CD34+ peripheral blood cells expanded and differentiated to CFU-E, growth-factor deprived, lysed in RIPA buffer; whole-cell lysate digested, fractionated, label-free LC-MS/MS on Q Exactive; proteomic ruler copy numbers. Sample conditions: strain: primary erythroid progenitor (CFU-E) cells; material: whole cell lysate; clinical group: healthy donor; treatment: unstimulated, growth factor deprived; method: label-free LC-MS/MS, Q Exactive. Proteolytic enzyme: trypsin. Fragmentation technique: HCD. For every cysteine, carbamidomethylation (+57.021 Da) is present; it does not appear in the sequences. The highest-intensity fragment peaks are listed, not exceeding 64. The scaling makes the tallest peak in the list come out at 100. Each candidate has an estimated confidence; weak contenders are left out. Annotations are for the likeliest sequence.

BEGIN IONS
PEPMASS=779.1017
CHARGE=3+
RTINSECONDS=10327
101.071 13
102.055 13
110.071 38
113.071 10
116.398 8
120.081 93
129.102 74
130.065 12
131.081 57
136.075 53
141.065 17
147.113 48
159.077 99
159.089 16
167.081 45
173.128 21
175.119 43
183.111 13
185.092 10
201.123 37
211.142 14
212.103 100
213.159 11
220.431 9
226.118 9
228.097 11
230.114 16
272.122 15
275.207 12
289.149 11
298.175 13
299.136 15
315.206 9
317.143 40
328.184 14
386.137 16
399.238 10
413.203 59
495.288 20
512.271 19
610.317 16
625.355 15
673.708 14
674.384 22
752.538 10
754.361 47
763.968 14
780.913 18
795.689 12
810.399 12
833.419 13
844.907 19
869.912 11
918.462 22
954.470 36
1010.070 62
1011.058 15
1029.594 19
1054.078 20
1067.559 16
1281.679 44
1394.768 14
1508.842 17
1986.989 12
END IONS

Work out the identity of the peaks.
- 147.113: y(1) +K
- 275.207: y(2) +K
- 495.288: y(4) +GY
- 610.317: y(5) +N[Deamidated]
- 754.361: y(7) +GS
- 954.470: y(9) +SL
- 1067.559: y(10) +L
- 1281.679: y(12) +TL
- 1394.768: y(13) +I
- 1010.070: y(19)^2+
- 159.077: b(2) +AS
- 230.114: b(3) +A
- 317.143: b(4) +S
- 129.102: y(1)-18
- 141.065: b(2)-18
- 212.103: b(3)-18
- 299.136: b(4)-18
- 810.399: b(9)-18
- 131.081: a(2)
- 289.149: a(4)
- 167.081: internal-SP-18
- 173.128: internal-SL-28
- 183.111: internal-SL-18
- 185.092: internal-SP
- 201.123: internal-SL
- 213.159: internal-VL
- 272.122: internal-SPS
- 298.175: internal-PSL
- 328.184: internal-LDV
- 413.203: internal-PSLD
- 512.271: internal-PSLDV
- 625.355: internal-PSLDVL
- 136.075: Y immonium

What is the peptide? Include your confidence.
ASASPSLDVLITLLSLGSN[Deamidated]GYKK, fairly confident

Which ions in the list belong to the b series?
b2, b3 and b4.